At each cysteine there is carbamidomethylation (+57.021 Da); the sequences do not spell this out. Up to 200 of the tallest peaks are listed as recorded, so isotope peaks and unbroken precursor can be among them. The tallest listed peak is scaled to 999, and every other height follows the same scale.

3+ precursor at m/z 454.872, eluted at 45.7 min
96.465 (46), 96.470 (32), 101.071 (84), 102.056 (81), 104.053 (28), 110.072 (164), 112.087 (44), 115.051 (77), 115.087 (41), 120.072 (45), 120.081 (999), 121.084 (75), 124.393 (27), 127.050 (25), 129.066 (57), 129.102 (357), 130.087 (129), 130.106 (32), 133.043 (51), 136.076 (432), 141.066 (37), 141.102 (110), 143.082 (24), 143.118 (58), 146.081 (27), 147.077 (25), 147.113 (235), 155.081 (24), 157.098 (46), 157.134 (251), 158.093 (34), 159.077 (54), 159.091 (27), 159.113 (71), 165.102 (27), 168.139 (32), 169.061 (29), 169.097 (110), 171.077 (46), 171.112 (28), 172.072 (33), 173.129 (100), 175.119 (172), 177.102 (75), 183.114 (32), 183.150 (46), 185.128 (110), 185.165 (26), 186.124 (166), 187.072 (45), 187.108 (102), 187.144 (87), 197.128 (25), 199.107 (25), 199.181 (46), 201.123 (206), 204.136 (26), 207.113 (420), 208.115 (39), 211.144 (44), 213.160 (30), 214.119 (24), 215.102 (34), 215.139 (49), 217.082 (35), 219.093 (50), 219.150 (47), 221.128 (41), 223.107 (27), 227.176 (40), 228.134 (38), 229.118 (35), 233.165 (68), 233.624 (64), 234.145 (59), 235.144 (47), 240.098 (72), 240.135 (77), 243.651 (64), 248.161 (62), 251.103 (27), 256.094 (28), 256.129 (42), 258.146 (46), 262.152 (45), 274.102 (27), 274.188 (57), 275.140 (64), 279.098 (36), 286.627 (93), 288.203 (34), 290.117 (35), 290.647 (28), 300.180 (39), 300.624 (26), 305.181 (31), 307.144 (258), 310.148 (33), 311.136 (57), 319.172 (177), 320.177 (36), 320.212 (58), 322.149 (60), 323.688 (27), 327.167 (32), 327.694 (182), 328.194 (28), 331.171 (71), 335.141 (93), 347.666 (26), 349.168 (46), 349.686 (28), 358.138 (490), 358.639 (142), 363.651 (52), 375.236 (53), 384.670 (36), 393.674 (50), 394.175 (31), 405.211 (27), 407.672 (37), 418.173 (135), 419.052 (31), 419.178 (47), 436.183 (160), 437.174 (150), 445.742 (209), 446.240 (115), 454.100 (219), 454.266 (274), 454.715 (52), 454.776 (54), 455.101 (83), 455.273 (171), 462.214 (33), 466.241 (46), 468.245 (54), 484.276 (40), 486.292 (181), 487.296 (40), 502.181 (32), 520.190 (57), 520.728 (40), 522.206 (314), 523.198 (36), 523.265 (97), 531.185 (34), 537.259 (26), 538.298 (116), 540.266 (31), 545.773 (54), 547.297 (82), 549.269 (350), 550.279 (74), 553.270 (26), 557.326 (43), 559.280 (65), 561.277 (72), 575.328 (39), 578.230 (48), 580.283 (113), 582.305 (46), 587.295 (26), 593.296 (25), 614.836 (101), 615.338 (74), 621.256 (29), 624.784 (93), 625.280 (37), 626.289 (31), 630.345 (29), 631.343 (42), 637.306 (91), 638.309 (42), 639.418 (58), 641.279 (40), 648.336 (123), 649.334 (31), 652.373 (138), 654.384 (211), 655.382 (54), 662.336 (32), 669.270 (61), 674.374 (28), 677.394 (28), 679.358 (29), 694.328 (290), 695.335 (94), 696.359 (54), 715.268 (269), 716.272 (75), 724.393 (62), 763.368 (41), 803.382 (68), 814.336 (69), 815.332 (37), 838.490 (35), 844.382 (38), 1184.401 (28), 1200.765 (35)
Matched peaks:
ion	m/z
y1 +K	147.113
y2 +C	307.144
y3 +E	436.183
y4 +L	549.269
y4²⁺	275.140
y5 +V	648.336
y6 +D	763.368
b3 +PSH	322.149
b4 +D	437.174
b4²⁺	219.093
b5²⁺ +Y	300.624
b6 +D	715.268
b6²⁺	358.138
b7 +V	814.336
b7²⁺	407.672
y1-H2O	129.102
y1-NH3	130.087
y2-NH3	290.117
y3-H2O	418.173
a2	157.098
internal-HDYD	531.185
imm. E	102.056
imm. H	110.072
imm. C(cam)	133.043
imm. Y	136.076
y1-H2O iso1	130.106
b6²⁺ iso1	358.639
y3-H2O iso1	419.178
y5 iso1	649.334
b6 iso1	716.272
b7 iso1	815.332
Call: PSHDYDVLECK, 0.99
Modifications: only the fixed ones
Matched intensity: 26%
Backbone bonds with an ion: 8 of 10
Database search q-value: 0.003
Source protein: Lam-2 (WBGene00276112, A0A2A6CR85)
Position in protein: 902-912
Taxon: Pristionchus pacificus
Observed mass: 1361.594 Da
Residues the ladder does not order: P1-H3

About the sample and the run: The study covers Caenorhabditis briggsae and Pristionchus pacificus. Sample details: material: whole animals (gravid adults); genotype: wild type; treatment: IgG control (rabbit IgG); time: adult; extract: immunoprecipitation. Enzyme used for proteolysis: trypsin. MS/MS on Q Exactive Plus, fragmentation by HCD.